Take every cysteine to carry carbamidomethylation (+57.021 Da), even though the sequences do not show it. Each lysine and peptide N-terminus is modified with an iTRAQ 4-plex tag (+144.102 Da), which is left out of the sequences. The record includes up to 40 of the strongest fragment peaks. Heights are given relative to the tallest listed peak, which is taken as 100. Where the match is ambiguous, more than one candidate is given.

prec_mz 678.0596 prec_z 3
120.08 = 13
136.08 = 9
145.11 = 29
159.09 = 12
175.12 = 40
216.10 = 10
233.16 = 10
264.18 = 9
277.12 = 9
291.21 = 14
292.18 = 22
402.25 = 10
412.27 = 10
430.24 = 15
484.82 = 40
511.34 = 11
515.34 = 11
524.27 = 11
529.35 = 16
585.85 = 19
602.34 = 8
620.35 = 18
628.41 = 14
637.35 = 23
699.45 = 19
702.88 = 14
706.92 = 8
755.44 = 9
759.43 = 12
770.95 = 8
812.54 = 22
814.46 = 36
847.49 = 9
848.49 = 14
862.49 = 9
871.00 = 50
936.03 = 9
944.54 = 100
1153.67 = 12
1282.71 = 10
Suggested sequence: FLSQIESDRLALLQVR, very strong
Modifications: only the fixed ones
Molecular formula: C88[13C]3H154N25[15N]O26
Calculated mass: 2031.1599 Da
Mass error: -1.4 ppm
Bond coverage: 12 of 15
Observed mass: 2031.157 Da
Order not fixed by the main ion series: I5-E6, S7-D8, Q14-V15
Fragment assignments: {"120.08": "imm(F)", "145.11": "tag ion", "175.12": "y1", "216.10": "int. SQ", "264.18": "a1", "292.18": "b1", "402.25": "y3", "484.82": "y8(2+)", "515.34": "y4", "585.85": "y10(2+)", "602.34": "b4-H2O", "620.35": "b4", "628.41": "y5", "699.45": "y6", "702.88": "b11(2+)", "706.92": "y12(2+)", "759.43": "b12(2+)", "770.95": "y13(2+)", "812.54": "y7", "814.46": "y14(2+)", "871.00": "y15(2+)", "1153.67": "y10-NH3", "1282.71": "y11-NH3"}

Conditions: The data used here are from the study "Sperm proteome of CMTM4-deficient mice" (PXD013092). The sample was obtained from Mus musculus. Experimental condition: material: sperm; itraq mix: Cmtm4 knockout and wild type. Proteolysis was carried out with trypsin. Acquisition was done on Q Exactive.